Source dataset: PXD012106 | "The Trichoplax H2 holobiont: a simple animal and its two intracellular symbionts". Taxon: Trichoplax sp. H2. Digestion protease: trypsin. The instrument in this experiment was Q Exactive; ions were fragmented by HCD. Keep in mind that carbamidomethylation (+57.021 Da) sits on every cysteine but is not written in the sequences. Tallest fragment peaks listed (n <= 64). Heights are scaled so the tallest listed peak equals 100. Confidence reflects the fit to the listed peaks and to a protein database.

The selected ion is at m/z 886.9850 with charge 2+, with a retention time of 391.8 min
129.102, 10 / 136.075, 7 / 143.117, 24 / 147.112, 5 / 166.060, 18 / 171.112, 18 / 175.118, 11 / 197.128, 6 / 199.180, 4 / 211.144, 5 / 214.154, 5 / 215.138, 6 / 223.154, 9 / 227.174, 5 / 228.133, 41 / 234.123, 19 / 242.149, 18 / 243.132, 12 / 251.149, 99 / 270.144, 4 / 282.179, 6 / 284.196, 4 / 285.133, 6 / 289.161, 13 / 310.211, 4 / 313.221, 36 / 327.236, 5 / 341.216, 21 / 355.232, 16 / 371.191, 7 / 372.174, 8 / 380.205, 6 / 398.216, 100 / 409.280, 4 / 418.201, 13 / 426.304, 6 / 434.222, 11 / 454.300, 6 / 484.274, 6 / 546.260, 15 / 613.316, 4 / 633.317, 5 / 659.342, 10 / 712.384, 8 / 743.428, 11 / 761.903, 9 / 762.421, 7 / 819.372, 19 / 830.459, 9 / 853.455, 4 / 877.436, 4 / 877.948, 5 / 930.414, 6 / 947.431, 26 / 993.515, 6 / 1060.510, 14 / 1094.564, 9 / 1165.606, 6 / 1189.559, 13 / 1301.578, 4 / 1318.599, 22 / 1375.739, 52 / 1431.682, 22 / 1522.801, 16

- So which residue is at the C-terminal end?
  K (lysine).

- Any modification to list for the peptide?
  None.

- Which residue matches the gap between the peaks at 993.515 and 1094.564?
  Here the gap is 101.049, a match for threonine (T) with its residue mass of 101.048.

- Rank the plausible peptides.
    IHFPLATYSPVISAEK | very strong

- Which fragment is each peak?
  y1	147.11
y4	434.22
y7	743.43
y8	830.46
y9	993.52
y10	1094.56
y11	1165.61
y13	1375.74
y14	1522.80
y14(2+)	761.90
b2	251.15
b3	398.22
y1-H2O	129.10
b3-H2O	380.21
b7-H2O	762.42
a2	223.15
PLA internal	282.18
PVI internal	310.21
PLATYS internal	633.32
immonium Y	136.08
Likely co-fragmented peptide: VAGILEEIQCLQENR [z=2] - b2 171.11, y1 175.12, b3 228.13, y2 289.16, b4 341.22, y3 418.20, b5 454.30, y4 546.26, y5 659.34, b7 712.38, y6 819.37, y7 947.43, y8 1060.51, y9 1189.56, y10 1318.60, y11 1431.68